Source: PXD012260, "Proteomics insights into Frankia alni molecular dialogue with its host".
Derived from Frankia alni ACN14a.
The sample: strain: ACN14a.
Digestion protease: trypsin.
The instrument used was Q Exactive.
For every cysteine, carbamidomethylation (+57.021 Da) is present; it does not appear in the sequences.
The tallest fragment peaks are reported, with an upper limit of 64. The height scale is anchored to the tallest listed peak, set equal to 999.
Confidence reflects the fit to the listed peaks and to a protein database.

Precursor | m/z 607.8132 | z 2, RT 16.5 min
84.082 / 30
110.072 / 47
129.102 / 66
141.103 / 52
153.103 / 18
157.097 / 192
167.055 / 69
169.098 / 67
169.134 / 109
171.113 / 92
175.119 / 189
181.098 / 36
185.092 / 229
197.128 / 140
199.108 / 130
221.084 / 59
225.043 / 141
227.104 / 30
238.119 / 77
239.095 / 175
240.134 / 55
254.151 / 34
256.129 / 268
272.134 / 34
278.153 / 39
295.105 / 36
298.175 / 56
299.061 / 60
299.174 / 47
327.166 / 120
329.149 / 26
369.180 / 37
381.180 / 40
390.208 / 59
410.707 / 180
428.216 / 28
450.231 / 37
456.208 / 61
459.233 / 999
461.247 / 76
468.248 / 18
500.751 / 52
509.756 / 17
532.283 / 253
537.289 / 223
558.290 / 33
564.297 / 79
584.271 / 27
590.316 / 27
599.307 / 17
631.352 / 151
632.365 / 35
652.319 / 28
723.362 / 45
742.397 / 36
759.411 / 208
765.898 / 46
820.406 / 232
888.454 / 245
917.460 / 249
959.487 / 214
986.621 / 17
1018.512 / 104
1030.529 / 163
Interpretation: SPAAEQVAASQR (confidence 90%)
PTMs: none
Formula: C49H83N17O19
Mass error: +5.5 ppm
Intensity explained: 41%
Backbone bonds with an ion: 10 of 11
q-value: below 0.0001
Source protein: HTH-type transcriptional regulator (FRAAL1491, Q0RQM7)
Residues: 97-108
Observed mass: 1213.612 Da
Ions assigned:
157.10 → a2
175.12 → y1
185.09 → b2
238.12 → b3-H2O
240.13 → PAA internal
256.13 → b3
299.17 → a4
327.17 → b4
369.18 → PAAE internal
390.21 → y3
428.22 → a5
456.21 → b5
461.25 → y4
532.28 → y5
564.30 → y11++
584.27 → b6
631.35 → y6
759.41 → y7
888.45 → y8
959.49 → y9
1030.53 → y10
Apparently also in the isolation window: VPTPPADGPHAR/2 at m/z 607.82, with b2 197.13, b3 298.18, y5 537.29, y6 652.32, y8 820.41, y9 917.46, y10 1018.51